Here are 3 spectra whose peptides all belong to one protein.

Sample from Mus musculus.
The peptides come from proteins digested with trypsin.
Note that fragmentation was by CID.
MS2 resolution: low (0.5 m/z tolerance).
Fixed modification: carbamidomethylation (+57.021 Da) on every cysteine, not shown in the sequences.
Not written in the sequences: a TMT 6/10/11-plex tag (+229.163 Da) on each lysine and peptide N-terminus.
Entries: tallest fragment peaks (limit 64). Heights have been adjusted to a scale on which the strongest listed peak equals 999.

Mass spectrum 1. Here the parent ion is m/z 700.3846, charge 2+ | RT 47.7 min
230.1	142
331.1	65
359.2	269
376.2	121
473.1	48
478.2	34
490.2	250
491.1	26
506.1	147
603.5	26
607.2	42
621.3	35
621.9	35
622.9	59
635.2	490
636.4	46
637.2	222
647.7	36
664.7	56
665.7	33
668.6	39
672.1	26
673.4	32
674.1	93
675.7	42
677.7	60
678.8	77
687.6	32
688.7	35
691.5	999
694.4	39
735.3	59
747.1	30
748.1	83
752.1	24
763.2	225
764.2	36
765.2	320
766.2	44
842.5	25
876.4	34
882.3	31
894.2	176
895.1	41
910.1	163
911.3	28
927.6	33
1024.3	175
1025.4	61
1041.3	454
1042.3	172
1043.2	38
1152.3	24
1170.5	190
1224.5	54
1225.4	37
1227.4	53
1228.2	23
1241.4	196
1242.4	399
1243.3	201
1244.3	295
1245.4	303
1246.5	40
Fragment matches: 376.2 y1 +K, 490.2 y2 +N, 637.2 y3 +F, 765.2 y4 +Q, 894.2 y5 +E, 1041.3 y6 +F, 506.1 b2 +EF, 635.2 b3 +E, 763.2 b4 +Q, 910.1 b5 +F, 1024.3 b6 +N, 473.1 y2-NH3, 876.4 y5-H2O, 331.1 a1, 478.2 a2, 607.2 a3, 735.3 a4, 882.3 a5, 359.2 b1 or y1-NH3, 691.5 precursor-H2O++, 491.1 y2 13C, 764.2 b4 13C, 766.2 y4 13C, 895.1 y5 13C, 911.3 b5 13C, 1025.4 b6 13C, 1042.3 y6 13C
Candidates:
#1 EFEQFNK (0.99)

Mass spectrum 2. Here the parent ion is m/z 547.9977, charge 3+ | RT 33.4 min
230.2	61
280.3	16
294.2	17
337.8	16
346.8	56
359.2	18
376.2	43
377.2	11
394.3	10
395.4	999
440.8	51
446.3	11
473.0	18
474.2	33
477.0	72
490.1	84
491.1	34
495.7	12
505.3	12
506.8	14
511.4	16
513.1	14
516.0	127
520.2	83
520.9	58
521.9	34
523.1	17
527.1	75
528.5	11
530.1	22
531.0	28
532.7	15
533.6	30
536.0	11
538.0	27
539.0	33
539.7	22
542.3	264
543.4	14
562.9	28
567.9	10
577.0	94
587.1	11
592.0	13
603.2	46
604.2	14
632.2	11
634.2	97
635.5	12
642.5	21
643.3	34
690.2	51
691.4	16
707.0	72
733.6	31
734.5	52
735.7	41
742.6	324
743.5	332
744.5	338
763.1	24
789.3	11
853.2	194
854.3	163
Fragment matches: 376.2 y1 +K, 490.1 y2 +N, 603.2 y3 +L, 690.2 y4 +S, 853.2 y5 +Y, 395.4 b3++ +KSD, 520.2 b5++ +YS, 577.0 b6++ +L, 634.2 b7++ +N, 377.2 y1 13C, 491.1 y2 13C, 604.2 y3 13C, 691.4 y4 13C
Candidates:
#1 KSDYSLNK (0.99)

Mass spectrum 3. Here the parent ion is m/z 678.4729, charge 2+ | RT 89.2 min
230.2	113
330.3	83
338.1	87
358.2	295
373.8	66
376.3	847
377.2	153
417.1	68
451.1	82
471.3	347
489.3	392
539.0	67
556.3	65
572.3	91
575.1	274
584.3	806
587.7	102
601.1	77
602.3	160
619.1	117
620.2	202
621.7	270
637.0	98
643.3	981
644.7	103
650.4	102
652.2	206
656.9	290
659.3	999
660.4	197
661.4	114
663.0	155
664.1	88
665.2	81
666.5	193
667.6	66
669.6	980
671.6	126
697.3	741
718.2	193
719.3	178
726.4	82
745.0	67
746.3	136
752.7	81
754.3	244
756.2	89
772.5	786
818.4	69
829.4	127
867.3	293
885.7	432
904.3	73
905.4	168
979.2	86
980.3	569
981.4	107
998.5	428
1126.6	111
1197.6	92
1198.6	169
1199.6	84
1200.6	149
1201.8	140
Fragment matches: 376.3 y1 +K, 489.3 y2 +L, 602.3 y3 +L, 659.3 y4 +G, 772.5 y5 +I, 885.7 y6 +L, 998.5 y7 +L, 471.3 b2 +QL, 584.3 b3 +L, 697.3 b4 +I, 754.3 b5 +G, 867.3 b6 +L, 980.3 b7 +L, 556.3 a3, 330.3 a1 or y4++, 358.2 b1 or y1-H2O, 669.6 precursor-H2O++, 377.2 y1 13C, 660.4 y4 13C, 981.4 b7 13C
Candidates:
#1 QLLIGLLK (0.99)

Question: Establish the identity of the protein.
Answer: Syndetin (Vps50, Q8CI71).

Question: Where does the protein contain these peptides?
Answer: QLLIGLLK (165-172), KSDYSLNK (594-601), EFEQFNK (822-828).

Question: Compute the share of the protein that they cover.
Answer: Out of 964 residues, 23; that is 2%.